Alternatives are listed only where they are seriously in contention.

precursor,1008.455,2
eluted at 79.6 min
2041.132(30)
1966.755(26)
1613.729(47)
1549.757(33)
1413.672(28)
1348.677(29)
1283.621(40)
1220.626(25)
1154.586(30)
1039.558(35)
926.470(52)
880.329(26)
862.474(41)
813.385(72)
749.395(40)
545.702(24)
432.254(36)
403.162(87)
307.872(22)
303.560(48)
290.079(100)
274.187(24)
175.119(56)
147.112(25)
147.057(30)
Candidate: C(pam)DLSNEEDILSM(ox)FSAVR
Estimated probability: 99%
Modified residues: propionamide on C1 and oxidation on M12; Formula: C83H134N22O32S2; Bond coverage: 10 of 16; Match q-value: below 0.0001; Protein match: Dehydrogenase/reductase SDR family member 11 (DHRS11, Q3ZBV9); Residues: 64-80; Residues the ladder does not order: C1-D2, S4-E6, S11-F13, S14-A15
Fragment assignments:
2041.132(30) (none)
1966.755(26) (none)
1613.729(47) (y14)
1549.757(33) (none)
1413.672(28) (none)
1348.677(29) (none)
1283.621(40) (y11)
1220.626(25) (none)
1154.586(30) (y10)
1039.558(35) (y9)
926.470(52) (y8)
880.329(26) (none)
862.474(41) (y8-CH4SO)
813.385(72) (y7)
749.395(40) (y7-CH4SO)
545.702(24) (none)
432.254(36) (y4)
403.162(87) (b3)
307.872(22) (none)
303.560(48) (none)
290.079(100) (b2)
274.187(24) (y2)
175.119(56) (y1)
147.112(25) (none)
147.057(30) (a1)

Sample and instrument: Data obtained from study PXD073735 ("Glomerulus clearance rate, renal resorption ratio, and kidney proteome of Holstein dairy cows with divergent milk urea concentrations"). The material is from Bos taurus. The sample: strain: German Holstein; material: kidney cortex and medulla; medium: total mixed ration, 15% crude protein. enzyme=trypsin. The instrument was Q Exactive HF.